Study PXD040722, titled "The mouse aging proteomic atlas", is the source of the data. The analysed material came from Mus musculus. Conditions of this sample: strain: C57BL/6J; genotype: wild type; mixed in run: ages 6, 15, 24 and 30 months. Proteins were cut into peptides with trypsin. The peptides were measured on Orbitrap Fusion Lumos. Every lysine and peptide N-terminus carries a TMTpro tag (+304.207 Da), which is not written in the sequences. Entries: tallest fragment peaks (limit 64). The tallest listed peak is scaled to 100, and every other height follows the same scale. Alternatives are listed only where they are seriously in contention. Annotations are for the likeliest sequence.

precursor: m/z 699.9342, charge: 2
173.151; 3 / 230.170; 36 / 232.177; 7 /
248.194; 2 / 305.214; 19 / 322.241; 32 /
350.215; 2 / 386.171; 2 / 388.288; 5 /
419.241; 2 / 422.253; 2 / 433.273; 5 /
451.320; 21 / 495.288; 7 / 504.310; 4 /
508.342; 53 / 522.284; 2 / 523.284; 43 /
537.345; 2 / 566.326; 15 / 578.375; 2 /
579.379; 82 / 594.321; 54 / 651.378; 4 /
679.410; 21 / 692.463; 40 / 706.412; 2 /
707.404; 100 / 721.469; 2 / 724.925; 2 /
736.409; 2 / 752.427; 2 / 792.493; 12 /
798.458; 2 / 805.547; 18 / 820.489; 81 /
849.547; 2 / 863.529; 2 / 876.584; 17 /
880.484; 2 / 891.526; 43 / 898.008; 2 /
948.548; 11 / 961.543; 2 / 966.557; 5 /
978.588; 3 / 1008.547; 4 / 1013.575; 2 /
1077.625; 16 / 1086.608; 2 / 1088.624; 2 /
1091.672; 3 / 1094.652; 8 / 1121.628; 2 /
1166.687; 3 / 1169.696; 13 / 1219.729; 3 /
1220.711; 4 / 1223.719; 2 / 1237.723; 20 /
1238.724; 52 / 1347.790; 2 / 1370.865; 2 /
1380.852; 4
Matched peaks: y1 (451.320), y2 (508.342), y3 (579.379), y4 (692.463), y5 (805.547), y6 (876.584), b1 (523.284), b2 (594.321), b3 (707.404), b4 (820.489), b5 (891.526), b6 (948.548), a1 (495.288), a2 (566.326), a3 (679.410), a4 (792.493), a5 (863.529), whole tag (305.214)
Proposed peptide: W(diox)ALIAGK
Estimated probability: 90%
Other possibilities: none found
Taxon: Mus musculus
Residues whose order the peaks leave open: none